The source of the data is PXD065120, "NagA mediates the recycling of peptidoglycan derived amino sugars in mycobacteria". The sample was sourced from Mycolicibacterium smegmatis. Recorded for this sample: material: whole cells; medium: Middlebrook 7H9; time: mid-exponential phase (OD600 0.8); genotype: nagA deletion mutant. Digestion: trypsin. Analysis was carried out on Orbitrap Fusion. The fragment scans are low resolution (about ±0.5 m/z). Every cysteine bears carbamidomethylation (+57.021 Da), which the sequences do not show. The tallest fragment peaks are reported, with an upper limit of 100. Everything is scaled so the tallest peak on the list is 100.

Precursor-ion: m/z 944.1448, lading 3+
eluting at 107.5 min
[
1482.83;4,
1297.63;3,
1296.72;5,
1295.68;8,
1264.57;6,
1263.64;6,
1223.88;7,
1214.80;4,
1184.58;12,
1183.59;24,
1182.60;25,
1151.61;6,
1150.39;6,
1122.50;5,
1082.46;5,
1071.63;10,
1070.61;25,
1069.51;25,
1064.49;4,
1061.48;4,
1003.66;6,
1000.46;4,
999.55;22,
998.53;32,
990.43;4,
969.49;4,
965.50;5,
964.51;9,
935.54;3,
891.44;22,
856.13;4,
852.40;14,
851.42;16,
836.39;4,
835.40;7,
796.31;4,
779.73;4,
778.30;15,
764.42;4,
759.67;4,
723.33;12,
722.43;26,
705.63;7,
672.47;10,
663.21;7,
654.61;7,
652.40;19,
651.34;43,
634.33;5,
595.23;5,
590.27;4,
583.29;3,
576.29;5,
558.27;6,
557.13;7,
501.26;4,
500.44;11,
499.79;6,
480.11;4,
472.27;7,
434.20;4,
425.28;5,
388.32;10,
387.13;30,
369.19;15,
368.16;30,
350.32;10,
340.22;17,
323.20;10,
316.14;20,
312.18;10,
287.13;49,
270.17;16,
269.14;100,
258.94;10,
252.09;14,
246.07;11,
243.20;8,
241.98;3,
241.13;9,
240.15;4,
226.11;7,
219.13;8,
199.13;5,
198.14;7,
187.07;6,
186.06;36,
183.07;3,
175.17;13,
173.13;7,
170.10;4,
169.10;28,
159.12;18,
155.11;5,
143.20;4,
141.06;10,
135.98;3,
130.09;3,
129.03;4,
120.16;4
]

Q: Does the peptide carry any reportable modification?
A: No, there is none to report.

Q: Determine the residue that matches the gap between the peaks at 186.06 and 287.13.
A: Gap 101.07: threonine (T), residue mass 101.05.

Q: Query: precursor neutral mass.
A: With 1.00728 as the proton mass, (m/z − 1.00728) × 3 = 2829.413 Da.

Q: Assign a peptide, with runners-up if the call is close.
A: ANTVPAFALGDYEWILAFEAPELHR
Probability: 99%
Could also be: nothing close

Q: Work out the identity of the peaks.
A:
269.14 → b3-H2O
287.13 → b3
651.34 → y5
186.06 → b2
998.53 → y8
368.16 → b4-H2O
169.10 → b2-NH3
722.43 → y6
1182.60 → y10
1069.51 → y9
999.55 → y8 isotope
652.40 → y5 isotope
159.12 → W immonium
851.42 → y7
175.17 → y1
723.33 → y6 isotope
312.18 → y2
964.51 → y16-H2O^2+
1295.68 → y11
499.79 → y8^2+
634.33 → y5-NH3
1296.72 → y11 isotope
425.28 → y3
120.16 → F immonium
135.98 → Y immonium

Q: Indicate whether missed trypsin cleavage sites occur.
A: Zero.